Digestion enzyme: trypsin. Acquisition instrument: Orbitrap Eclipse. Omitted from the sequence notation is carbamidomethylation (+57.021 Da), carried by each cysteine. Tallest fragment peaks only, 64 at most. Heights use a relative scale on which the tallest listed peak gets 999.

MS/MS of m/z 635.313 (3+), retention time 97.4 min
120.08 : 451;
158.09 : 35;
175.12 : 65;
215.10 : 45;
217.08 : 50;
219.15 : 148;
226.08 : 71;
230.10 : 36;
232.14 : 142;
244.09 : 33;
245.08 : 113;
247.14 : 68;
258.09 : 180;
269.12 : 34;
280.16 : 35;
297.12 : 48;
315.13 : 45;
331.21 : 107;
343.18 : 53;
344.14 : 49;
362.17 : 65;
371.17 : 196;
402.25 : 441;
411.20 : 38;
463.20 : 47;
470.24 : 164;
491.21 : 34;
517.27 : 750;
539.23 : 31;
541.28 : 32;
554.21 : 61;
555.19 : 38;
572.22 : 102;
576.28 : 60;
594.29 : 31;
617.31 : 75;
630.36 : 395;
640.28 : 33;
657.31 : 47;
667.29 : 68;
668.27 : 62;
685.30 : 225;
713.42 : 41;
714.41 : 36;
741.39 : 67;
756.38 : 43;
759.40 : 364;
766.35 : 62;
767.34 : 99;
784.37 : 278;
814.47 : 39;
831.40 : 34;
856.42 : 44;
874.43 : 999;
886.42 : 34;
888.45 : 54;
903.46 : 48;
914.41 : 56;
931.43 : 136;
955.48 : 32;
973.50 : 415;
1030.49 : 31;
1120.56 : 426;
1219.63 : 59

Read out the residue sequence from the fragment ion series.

From precursor m/z 635.313 and charge 3+, the neutral mass comes to 1902.917 Da.

y series, C-terminal residue first, counted from water plus a proton (19.018):
y1 175.12: +156.10 = R
y2 232.14: +57.02 = G
y3 331.21: +99.07 = V
y4 402.25: +71.04 = A
y5 517.27: +115.02 = D
y6 630.36: +113.09 = L/I
y7 759.40: +129.04 = E
y8 874.43: +115.03 = D
y9 973.50: +99.07 = V
y10 1120.56: +147.06 = F
y11 1219.63: +99.07 = V
The whole peptide (MH+) lies 684.29 above the last y ion, matching a stretch of undetermined residues

b-ion ladder, read starting at the N-terminus, from a single proton (1.007):
b2 244.09: +243.08 = a gap that could be D + Q, or E + N, or G + W
b3 315.13: +71.04 = A
b5 572.22: +257.09 = a gap that could be C(+57.02) + P, or E + Q
b6 685.30: +113.08 = L/I
b7 784.37: +99.07 = V
b8 931.43: +147.06 = F

Result: [243.08 Da]A[257.09 Da]LVFVDELDAVGR, incomplete where a mass is shown. I and L are not distinguished.

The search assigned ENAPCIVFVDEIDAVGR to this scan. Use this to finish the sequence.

243.08 = EN (calculated 243.086)
257.09 = PC(cam) (calculated 257.083)
Whole peptide: calculated 1902.915 Da, measured 1902.917.

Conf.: 99%
Assignments: 874.43 y8 | 517.27 y5 | 120.08 immonium F | 402.25 y4 | 1120.56 y10 | 973.50 y9 | 630.36 y6 | 759.40 y7 | 784.37 b7 | 685.30 b6 | 371.17 internal PCI | 258.09 internal PC | 470.24 internal PCIV | 219.15 internal VF-28 | 232.14 y2 | 931.43 b8 | 245.08 internal DE | 331.21 y3 | 572.22 b5 | 767.34 b7-17 | 617.31 internal PCIVF | 226.08 b2-18 | 247.14 internal VF | 667.29 b6-18 | 741.39 y7-18 | 175.12 y1 | 362.17 internal FVD | 668.27 b6-17 | 766.35 b7-18 | 554.21 b5-18 | 1219.63 y11 | 914.41 b8-17 | 217.08 internal DE-28 | 344.14 internal VDE | 297.12 b3-18 | 215.10 internal VD | 315.13 b3 | 856.42 y8-18 | 555.19 b5-17 | 230.10 internal PC-28 | 158.09 y1-17 | 491.21 internal FVDE | 244.09 b2 | 955.48 y9-18